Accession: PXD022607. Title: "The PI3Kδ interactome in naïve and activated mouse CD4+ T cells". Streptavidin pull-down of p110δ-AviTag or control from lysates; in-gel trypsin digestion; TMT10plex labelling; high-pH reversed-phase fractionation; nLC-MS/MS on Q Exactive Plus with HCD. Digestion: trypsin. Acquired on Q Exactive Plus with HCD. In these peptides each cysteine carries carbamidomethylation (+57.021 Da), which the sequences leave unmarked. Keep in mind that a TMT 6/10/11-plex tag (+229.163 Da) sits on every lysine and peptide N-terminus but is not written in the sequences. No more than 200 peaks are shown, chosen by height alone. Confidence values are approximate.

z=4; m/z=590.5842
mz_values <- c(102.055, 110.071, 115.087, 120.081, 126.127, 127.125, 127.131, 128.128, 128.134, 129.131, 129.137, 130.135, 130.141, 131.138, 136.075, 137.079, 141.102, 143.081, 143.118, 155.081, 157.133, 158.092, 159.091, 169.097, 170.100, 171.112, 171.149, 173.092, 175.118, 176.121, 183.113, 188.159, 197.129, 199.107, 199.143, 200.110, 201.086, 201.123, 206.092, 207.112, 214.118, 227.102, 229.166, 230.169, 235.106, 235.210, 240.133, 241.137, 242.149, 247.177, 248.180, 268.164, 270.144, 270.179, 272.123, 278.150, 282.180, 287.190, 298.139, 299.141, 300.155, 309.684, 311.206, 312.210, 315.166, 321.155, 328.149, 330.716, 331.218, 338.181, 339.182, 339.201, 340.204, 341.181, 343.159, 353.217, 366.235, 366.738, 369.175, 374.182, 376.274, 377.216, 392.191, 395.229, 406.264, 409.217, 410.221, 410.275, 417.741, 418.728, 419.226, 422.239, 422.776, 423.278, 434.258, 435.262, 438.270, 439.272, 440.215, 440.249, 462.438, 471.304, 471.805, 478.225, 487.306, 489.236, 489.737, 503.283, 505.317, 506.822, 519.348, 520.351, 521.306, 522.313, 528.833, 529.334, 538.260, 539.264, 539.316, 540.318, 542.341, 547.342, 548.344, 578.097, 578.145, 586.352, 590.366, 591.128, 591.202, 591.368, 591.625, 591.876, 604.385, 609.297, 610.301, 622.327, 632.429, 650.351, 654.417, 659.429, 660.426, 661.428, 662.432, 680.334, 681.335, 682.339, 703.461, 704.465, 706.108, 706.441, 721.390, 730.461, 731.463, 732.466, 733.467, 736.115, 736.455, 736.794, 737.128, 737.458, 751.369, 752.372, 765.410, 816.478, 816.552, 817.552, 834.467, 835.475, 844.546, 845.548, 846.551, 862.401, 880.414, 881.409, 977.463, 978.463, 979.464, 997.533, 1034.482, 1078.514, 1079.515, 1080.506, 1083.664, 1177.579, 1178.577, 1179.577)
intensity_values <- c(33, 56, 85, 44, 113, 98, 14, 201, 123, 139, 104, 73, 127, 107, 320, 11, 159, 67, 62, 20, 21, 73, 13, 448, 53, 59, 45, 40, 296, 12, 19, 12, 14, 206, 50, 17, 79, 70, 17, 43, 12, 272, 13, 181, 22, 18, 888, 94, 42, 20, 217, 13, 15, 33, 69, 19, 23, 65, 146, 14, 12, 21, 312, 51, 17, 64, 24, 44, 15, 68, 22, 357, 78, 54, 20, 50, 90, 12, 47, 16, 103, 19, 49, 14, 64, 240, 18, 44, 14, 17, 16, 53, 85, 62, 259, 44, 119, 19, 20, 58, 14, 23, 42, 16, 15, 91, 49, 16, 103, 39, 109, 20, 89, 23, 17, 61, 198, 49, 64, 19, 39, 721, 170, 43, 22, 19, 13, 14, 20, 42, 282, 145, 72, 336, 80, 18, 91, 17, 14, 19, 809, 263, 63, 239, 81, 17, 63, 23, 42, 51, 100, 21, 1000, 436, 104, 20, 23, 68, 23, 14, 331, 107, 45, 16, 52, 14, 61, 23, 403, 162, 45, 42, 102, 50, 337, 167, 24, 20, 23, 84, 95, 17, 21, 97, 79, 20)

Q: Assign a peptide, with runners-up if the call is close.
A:
#1 GFLLALPAAVVTPEAAAEAYR (prob. 99%)

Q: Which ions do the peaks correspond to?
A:
* 102.055 = immonium E
* 115.087 = internal-AA-CO
* 120.081 = immonium F
* 126.127 = reporter
* 127.125 = reporter
* 127.131 = reporter
* 128.128 = reporter
* 128.134 = reporter
* 129.131 = reporter
* 129.137 = reporter
* 130.135 = reporter
* 130.141 = reporter
* 131.138 = reporter
* 136.075 = immonium Y
* 137.079 = immonium Y iso1
* 141.102 = internal-PA-CO
* 143.081 = internal-AA
* 143.118 = internal-AV-CO
* 158.092 = y1-NH3
* 169.097 = internal-PA
* 170.100 = internal-PA iso1
* 171.112 = internal-AV
* 171.149 = internal-VV-CO
* 173.092 = internal-EA-CO
* 175.118 = y1
* 176.121 = y1 iso1
* 183.113 = internal-VT-H2O
* 199.107 = internal-TP
* 199.143 = internal-VV
* 200.110 = internal-TP iso1
* 201.086 = internal-EA
* 201.123 = internal-VT
* 207.112 = internal-AY-CO
* 214.118 = internal-AAA
* 227.102 = internal-PE
* 230.169 = whole tag
* 235.106 = internal-AY
* 240.133 = internal-PAA
* 241.137 = internal-PAA iso1
* 242.149 = internal-AAV
* 270.179 = internal-AVV
* 272.123 = internal-EAA
* 282.180 = internal-ALP
* 287.190 = b1
* 298.139 = internal-PEA
* 299.141 = internal-PEA iso1
* 321.155 = y2-NH3
* 328.149 = internal-TPE
* 338.181 = y2
* 339.182 = y2 iso1
* 339.201 = internal-PAAV
* 340.204 = internal-PAAV iso1
* 343.159 = internal-EAAA
* 353.217 = internal-ALPA
* 369.175 = internal-PEAA
* 392.191 = y3-NH3
* 406.264 = a2
* 409.217 = y3
* 410.221 = y3 iso1
* 434.258 = b2
* 435.262 = b2 iso1
* 438.270 = internal-PAAVV
* 439.272 = internal-PAAVV iso1
* 440.215 = internal-PEAAA
* 489.236 = y9(2+)
* 489.737 = y9(2+) iso1
* 519.348 = a3
* 520.351 = a3 iso1
* 529.334 = b3-H2O
* 538.260 = y4
* 539.264 = y4 iso1
* 539.316 = internal-PAAVVT
* 540.318 = internal-PAAVVT iso1
* 547.342 = b3
* 548.344 = b3 iso1
* 609.297 = y5
* 610.301 = y5 iso1
* 632.429 = a4
* 660.426 = b4
* 661.428 = b4 iso1
* 662.432 = b4 iso2
* 680.334 = y6
* 681.335 = y6 iso1
* 682.339 = y6 iso2
* 731.463 = b5
* 732.466 = b5 iso1
* 733.467 = b5 iso2
* 751.369 = y7
* 752.372 = y7 iso1
* 816.552 = a6
* 817.552 = a6 iso1
* 844.546 = b6
* 845.548 = b6 iso1
* 846.551 = b6 iso2
* 862.401 = y8-H2O
* 880.414 = y8
* 977.463 = y9
* 978.463 = y9 iso1
* 979.464 = y9 iso2
* 1078.514 = y10
* 1079.515 = y10 iso1
* 1083.664 = b9
* 1177.579 = y11
* 1178.577 = y11 iso1
* 1179.577 = y11 iso2

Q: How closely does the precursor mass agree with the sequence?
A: Since the calculated m/z is 590.5860, the error works out to -3.1 ppm.

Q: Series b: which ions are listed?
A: b1, b2, b3, b4, b5, b6 and b9.

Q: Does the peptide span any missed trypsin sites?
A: No site was missed.